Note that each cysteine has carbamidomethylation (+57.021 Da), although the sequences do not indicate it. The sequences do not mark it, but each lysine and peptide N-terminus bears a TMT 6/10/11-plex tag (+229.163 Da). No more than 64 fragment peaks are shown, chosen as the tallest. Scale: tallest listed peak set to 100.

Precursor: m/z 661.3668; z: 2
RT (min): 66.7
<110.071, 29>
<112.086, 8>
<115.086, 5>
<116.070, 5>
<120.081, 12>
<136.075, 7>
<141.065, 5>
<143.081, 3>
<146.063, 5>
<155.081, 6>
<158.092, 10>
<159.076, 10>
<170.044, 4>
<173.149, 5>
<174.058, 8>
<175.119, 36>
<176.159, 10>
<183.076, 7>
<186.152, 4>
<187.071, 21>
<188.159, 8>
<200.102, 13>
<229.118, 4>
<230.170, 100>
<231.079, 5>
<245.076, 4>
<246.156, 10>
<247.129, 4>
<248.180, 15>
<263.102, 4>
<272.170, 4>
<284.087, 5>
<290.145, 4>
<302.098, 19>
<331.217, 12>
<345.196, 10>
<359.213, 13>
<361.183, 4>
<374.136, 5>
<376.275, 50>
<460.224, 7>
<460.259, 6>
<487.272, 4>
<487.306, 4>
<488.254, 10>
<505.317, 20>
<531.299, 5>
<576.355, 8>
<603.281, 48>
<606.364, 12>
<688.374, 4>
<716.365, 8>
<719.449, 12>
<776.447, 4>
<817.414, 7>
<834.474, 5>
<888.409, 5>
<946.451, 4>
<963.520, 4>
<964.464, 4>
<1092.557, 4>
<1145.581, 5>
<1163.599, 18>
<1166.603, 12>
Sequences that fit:
  EEDLTEK [99%]
Formula: C51[13C]8H98N10[15N]2O21
Calculated mass: 1320.7179 Da
Bond coverage: 6 of 6
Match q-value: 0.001
Annotation:
<110.071, 29> none
<112.086, 8> none
<115.086, 5> none
<116.070, 5> none
<120.081, 12> none
<136.075, 7> none
<141.065, 5> none
<143.081, 3> none
<146.063, 5> none
<155.081, 6> none
<158.092, 10> none
<159.076, 10> none
<170.044, 4> none
<173.149, 5> none
<174.058, 8> none
<175.119, 36> none
<176.159, 10> none
<183.076, 7> none
<186.152, 4> none
<187.071, 21> none
<188.159, 8> none
<200.102, 13> none
<229.118, 4> none
<230.170, 100> whole tag
<231.079, 5> none
<245.076, 4> none
<246.156, 10> none
<247.129, 4> none
<248.180, 15> none
<263.102, 4> none
<272.170, 4> none
<284.087, 5> none
<290.145, 4> none
<302.098, 19> none
<331.217, 12> a(1)
<345.196, 10> none
<359.213, 13> b(1)
<361.183, 4> none
<374.136, 5> none
<376.275, 50> y(1)
<460.224, 7> none
<460.259, 6> a(2)
<487.272, 4> none
<487.306, 4> y(2)-H2O
<488.254, 10> b(2)
<505.317, 20> y(2)
<531.299, 5> none
<576.355, 8> none
<603.281, 48> b(3)
<606.364, 12> y(3)
<688.374, 4> a(4)
<716.365, 8> b(4)
<719.449, 12> y(4)
<776.447, 4> none
<817.414, 7> b(5)
<834.474, 5> y(5)
<888.409, 5> none
<946.451, 4> b(6)
<963.520, 4> y(6)
<964.464, 4> none
<1092.557, 4> none
<1145.581, 5> none
<1163.599, 18> none
<1166.603, 12> none

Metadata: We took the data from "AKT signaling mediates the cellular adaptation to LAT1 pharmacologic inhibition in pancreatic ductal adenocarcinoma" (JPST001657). Sampled organism(s): Homo sapiens. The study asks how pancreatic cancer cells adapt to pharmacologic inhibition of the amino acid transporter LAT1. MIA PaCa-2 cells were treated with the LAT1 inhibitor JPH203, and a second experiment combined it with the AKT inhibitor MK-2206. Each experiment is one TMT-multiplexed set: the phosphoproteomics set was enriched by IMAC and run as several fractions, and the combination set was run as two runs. Proteolytic enzyme: trypsin. Instrument for these spectra: Q Exactive.